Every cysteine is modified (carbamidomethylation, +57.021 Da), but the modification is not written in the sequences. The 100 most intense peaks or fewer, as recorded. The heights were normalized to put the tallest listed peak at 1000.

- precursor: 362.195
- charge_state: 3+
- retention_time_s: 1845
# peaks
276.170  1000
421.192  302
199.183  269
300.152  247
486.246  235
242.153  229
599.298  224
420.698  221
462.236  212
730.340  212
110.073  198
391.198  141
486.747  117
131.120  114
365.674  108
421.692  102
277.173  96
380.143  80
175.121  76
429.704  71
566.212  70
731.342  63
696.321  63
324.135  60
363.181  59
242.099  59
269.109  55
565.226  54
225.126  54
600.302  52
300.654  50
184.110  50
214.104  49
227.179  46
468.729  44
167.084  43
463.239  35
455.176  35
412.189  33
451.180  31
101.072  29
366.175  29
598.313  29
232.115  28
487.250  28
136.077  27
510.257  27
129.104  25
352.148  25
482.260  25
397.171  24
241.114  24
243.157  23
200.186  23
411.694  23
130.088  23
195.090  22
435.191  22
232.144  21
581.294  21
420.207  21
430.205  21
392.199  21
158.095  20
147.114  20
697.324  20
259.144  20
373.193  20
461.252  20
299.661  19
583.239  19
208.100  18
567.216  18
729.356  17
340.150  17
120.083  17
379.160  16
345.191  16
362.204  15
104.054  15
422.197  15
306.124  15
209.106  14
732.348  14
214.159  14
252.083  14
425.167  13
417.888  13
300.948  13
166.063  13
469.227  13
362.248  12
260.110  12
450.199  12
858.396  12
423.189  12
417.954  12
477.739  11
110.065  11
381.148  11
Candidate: ILQMHAN[Deamidated]TR [almost certain, 99%]
Modifications: deamidation on N7 | Calculated mass: 1083.5495 Da | Bonds covered: 8 of 8 | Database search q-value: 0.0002 | Precursor neutral mass: 1083.563 Da
Annotated peaks: imm(Q) = 101.072; imm(M) = 104.054; imm(H) = 110.073; y1-NH3 = 158.095; y1 = 175.121; a2 = 199.183; a2 iso1 = 200.186; int(HA) = 209.106; int(LQ-CO) = 214.159; b2 = 227.179; int(QM-CO) = 232.115; int(MH-CO) = 241.114; int(LQ) = 242.153; int(LQ) iso1 = 243.157; y2-NH3 = 259.144; int(QM) = 260.110; int(MH) = 269.109; y2 = 276.170; y2 iso1 = 277.173; y5^2+ = 300.152; y5^2+ iso1 = 300.654; int(HAN[Deamidated]) = 324.135; int(MHA) = 340.150; y6^2+ = 365.674; y6^2+ iso1 = 366.175; int(LQM) = 373.193; y3 = 391.198; y3 iso1 = 392.199; int(QMH) = 397.171; y7-H2O^2+ = 420.698; y7-NH3^2+ = 421.192; y7-NH3^2+ iso1 = 421.692; y7-NH3^2+ iso2 = 422.197; y7^2+ = 429.704; y7^2+ iso1 = 430.205; int(MHAN[Deamidated]) = 455.176; y4 = 462.236; y4 iso1 = 463.239; y8^2+ = 486.246; y8^2+ iso1 = 486.747; y8^2+ iso2 = 487.250; int(LQMH) = 510.257; y5 = 599.298; y5 iso1 = 600.302; y6 = 730.340; y6 iso1 = 731.342; y6 iso2 = 732.348; y7 = 858.396

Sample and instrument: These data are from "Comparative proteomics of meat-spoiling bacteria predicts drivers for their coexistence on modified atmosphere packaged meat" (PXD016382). Recorded for this sample: material: bacterial cells; medium: meat simulation medium; time: exponential growth phase. Peptides were produced with trypsin as the protease. These are HCD spectra acquired on Q Exactive HF-X.